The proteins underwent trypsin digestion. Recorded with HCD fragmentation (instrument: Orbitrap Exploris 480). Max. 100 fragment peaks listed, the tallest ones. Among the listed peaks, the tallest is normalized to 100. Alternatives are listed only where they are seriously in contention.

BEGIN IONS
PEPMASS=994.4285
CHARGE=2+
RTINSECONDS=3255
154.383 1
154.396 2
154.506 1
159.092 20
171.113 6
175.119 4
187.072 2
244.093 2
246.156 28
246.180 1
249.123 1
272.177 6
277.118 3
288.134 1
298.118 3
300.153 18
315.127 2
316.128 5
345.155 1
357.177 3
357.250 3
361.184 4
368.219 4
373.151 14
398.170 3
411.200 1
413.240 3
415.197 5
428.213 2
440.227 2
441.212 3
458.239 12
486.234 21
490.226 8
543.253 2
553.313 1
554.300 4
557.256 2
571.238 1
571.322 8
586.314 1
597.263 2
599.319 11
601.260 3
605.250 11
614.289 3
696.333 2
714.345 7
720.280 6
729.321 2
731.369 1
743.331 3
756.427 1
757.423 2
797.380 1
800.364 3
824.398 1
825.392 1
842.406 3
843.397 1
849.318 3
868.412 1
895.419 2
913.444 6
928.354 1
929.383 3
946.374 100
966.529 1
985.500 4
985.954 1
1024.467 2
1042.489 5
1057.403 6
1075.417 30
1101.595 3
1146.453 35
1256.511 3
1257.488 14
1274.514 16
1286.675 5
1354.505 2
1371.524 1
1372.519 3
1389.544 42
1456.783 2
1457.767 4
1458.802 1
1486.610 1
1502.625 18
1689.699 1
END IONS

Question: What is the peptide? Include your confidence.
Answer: LGEWLDQAEPEDDEDAR
Match probability: 0.99

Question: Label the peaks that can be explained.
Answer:
946.37 → y8+
1389.54 → y12+
1146.45 → y10+
1075.42 → y9+
246.16 → y2+
486.23 → b4+
159.09 → immonium W
300.15 → b3+
1502.63 → y13+
1274.51 → y11+
1257.49 → y11-NH3+
373.15 → GEW internal
458.24 → a4+
599.32 → b5+
605.25 → y5+
571.32 → a5+
490.23 → y4+
714.35 → b6+
1057.40 → y9-H2O+
913.44 → b8+
171.11 → b2+
720.28 → y6+
316.13 → EW internal
415.20 → WLD internal
1042.49 → b9+
361.18 → y3+
175.12 → y1+
1372.52 → y12-NH3+
1256.51 → y11-H2O+
842.41 → b7+
357.18 → LDQ internal
849.32 → y7+
298.12 → EW-H2O internal
428.21 → LDQA internal
244.09 → DQ internal
543.25 → WLDQ internal
696.33 → b6-H2O+
1024.47 → b9-H2O+
187.07 → GE internal
1371.52 → y12-H2O+
824.40 → b7-H2O+
288.13 → EW-CO internal

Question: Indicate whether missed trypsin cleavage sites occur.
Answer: Zero missed sites.